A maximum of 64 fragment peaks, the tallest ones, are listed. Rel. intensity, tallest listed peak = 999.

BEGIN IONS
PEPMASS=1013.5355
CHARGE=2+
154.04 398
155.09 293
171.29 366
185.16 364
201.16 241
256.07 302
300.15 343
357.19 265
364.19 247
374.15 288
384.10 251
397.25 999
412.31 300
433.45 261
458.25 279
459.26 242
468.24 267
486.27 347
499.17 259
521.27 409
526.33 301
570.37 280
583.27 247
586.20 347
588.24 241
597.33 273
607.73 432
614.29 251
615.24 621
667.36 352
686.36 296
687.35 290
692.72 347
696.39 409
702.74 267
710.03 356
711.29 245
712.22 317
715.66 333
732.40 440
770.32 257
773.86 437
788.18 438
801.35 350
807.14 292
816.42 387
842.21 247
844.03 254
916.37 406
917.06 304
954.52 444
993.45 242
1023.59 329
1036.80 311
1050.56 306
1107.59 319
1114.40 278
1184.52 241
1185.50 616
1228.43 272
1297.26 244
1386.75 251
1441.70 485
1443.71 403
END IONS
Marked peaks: y3 +HLK (397.25), y5 +SL (597.33), y11 (1184.52), y14 +GSI (1441.70), b3 +IVS (300.15), b4 +G (357.19), b5 +E (486.27), b5-H2O (468.24), b8-H2O (711.29), a2 (185.16), a5 (458.25), a7 (614.29)
First choice: IVSGEVGSIAC(+57.02)GDALSLHLK (confidence 0.98)
Elemental formula: C87H148N24O29S
Share of listed intensity explained: 20%
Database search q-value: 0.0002

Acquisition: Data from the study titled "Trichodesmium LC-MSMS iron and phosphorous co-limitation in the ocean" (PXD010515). Origin (species): Trichodesmium erythraeum IMS101. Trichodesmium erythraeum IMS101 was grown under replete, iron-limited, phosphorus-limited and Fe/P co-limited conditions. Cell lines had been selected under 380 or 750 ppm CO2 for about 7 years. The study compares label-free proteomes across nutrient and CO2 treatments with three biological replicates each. The sample: strain: IMS101. Digestion of the proteins employed trypsin. Run on Orbitrap Fusion. Low-resolution MS/MS; allow 0.5 m/z on fragment masses.